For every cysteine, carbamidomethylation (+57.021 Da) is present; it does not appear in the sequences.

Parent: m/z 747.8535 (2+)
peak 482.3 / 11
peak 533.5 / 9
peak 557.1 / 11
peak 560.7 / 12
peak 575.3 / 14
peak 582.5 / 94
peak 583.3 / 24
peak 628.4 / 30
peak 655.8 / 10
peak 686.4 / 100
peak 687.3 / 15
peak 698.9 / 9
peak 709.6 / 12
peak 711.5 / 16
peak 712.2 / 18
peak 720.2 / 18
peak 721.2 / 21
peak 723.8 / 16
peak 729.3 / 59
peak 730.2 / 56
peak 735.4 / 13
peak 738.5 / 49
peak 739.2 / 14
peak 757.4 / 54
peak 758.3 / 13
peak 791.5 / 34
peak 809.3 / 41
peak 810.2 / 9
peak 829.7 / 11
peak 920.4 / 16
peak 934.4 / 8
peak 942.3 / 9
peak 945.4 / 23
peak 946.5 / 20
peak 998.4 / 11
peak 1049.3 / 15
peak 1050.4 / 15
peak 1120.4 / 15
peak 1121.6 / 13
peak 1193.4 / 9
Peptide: AMATAEYAPNTAQR
Confidence: high, 99%
PTMs: none | Chemical formula: C62H99N19O22S | Theoretical neutral mass: 1493.6933 Da | Precursor mass error: -0.6 ppm | Cleavages seen: 5 of 13 | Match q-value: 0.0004
Matched peaks:
peak 482.3 / 11 <unknown>
peak 533.5 / 9 <unknown>
peak 557.1 / 11 <unknown>
peak 560.7 / 12 <y10^2+>
peak 575.3 / 14 <b6>
peak 582.5 / 94 <unknown>
peak 583.3 / 24 <unknown>
peak 628.4 / 30 <unknown>
peak 655.8 / 10 <unknown>
peak 686.4 / 100 <y6>
peak 687.3 / 15 <y6 iso1>
peak 698.9 / 9 <unknown>
peak 709.6 / 12 <unknown>
peak 711.5 / 16 <unknown>
peak 712.2 / 18 <unknown>
peak 720.2 / 18 <b7-18>
peak 721.2 / 21 <unknown>
peak 723.8 / 16 <unknown>
peak 729.3 / 59 <unknown>
peak 730.2 / 56 <unknown>
peak 735.4 / 13 <unknown>
peak 738.5 / 49 <unknown>
peak 739.2 / 14 <unknown>
peak 757.4 / 54 <y7>
peak 758.3 / 13 <y7 iso1>
peak 791.5 / 34 <unknown>
peak 809.3 / 41 <b8>
peak 810.2 / 9 <b8 iso1>
peak 829.7 / 11 <unknown>
peak 920.4 / 16 <y8>
peak 934.4 / 8 <unknown>
peak 942.3 / 9 <unknown>
peak 945.4 / 23 <unknown>
peak 946.5 / 20 <unknown>
peak 998.4 / 11 <unknown>
peak 1049.3 / 15 <y9>
peak 1050.4 / 15 <unknown>
peak 1120.4 / 15 <y10>
peak 1121.6 / 13 <unknown>
peak 1193.4 / 9 <unknown>

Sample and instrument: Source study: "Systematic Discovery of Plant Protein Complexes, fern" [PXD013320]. This sample is of Ceratopteris richardii origin. Conditions of this sample: run type: fraction series; material: frond extract; extract: native extract, size exclusion chromatography. Digestion: trypsin. Data were collected on Orbitrap Fusion. Fragments were measured at unit resolution, so match them within 0.5 m/z.